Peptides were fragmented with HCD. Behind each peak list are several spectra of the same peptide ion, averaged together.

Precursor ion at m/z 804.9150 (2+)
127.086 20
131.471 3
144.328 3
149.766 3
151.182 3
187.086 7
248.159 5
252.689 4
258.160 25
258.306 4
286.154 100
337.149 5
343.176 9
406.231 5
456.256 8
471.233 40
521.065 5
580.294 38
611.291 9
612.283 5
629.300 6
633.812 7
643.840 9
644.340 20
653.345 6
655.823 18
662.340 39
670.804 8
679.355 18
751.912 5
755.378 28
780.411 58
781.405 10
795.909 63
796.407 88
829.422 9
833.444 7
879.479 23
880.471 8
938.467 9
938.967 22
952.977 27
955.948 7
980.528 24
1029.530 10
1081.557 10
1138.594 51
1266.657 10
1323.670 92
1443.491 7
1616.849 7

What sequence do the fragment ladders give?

The uncharged mass of the precursor at m/z 804.9150 (2+) is 1607.815 Da.

y ions read from the C-terminal end; the starting point is water plus a proton (19.018):
y2 248.159: +229.141 = possibly K + T (order not shown)
y4 406.231: +158.072 = possibly A + S, or G + T (order not shown)
y6 580.294: +174.063 = possibly A + C, or S + S (order not shown)
y7 679.355: +99.061 = V
y8 780.411: +101.056 = T
y9 879.479: +99.068 = V
y10 980.528: +101.049 = T
y11 1081.557: +101.029 = T
y12 1138.594: +57.037 = G
y13 1266.657: +128.063 = Q
y14 1323.670: +57.013 = G
Last y ion to MH+: 285.15 = possibly E + R, or V + W (order not shown)

Starting from a proton (1.007), the b series reads from the N-terminus:
b2 286.154: +285.147 = possibly E + R, or V + W (order not shown)
b3 343.176: +57.022 = G
b4 471.233: +128.057 = Q
b6 629.300: +158.067 = possibly A + S, or G + T (order not shown)
b8 829.422: +200.122 = possibly L/I + S, or T + V (order not shown)
b10 1029.530: +200.108 = possibly L/I + S, or T + V (order not shown)

Reading, N- to C-terminus: (285.147 Da)GQGTTVTV(174.063 Da)(158.072 Da)(229.141 Da) (unresolved stretches are given as masses).

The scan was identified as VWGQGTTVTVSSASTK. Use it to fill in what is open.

285.147 = VW (calculated 285.148)
174.063 = SS (calculated 174.064)
158.072 = AS (calculated 158.069)
229.141 = TK (calculated 229.143)
Total: 1607.816 Da calculated, 1607.815 Da from the precursor.

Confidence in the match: 0.99
Annotated peaks:
248.16: y2
406.23: y4
580.29: y6
679.36: y7
780.41: y8
879.48: y9
980.53: y10
1081.56: y11
1138.59: y12
1266.66: y13
1323.67: y14
662.34: y14^2+
755.38: y15^2+
286.15: b2
343.18: b3
471.23: b4
629.30: b6
829.42: b8
1029.53: b10
653.35: y14-H2O^2+
611.29: b6-H2O
612.28: b6-NH3
258.16: a2
795.91: prec-H2O^2+
796.41: prec-NH3^2+
781.41: y8 13C
880.47: y9 13C